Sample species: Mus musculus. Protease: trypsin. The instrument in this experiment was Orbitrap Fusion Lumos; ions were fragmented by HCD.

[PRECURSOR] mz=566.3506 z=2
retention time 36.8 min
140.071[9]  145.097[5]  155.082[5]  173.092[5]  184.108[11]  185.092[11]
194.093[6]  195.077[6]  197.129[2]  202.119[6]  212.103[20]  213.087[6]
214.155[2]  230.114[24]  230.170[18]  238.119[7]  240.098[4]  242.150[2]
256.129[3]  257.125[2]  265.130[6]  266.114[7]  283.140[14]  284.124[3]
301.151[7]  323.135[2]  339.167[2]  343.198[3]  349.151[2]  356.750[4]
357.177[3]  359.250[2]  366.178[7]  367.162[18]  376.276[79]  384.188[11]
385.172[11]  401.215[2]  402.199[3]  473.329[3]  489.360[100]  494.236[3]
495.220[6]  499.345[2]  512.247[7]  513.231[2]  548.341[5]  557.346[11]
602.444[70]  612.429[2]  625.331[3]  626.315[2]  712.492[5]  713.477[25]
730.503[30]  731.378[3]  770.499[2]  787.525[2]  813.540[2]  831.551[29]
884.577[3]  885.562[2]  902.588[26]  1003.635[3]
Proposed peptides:
1. QTATIIAGK[TMT6plex] (likely)
Measured neutral mass: 1130.687 Da
Marked peaks: 145.097 [internal TA-CO], 155.082 [internal TA-H2O], 173.092 [internal TA], 202.119 [a2+], 212.103 [b2-H2O+], 213.087 [b2-NH3+], 230.114 [b2+], 230.170 [whole tag], 242.150 [internal IAG], 283.140 [b3-H2O+], 284.124 [b3-NH3+], 301.151 [b3+], 359.250 [y1-NH3+], 376.276 [y1+], 384.188 [b4-H2O+], 385.172 [b4-NH3+], 402.199 [b4+], 557.346 [prec-H2O++], 713.477 [y5-NH3+], 730.503 [y5+], 813.540 [y6-H2O+], 831.551 [y6+], 884.577 [y7-H2O+], 885.562 [y7-NH3+], 902.588 [y7+], 1003.635 [y8+]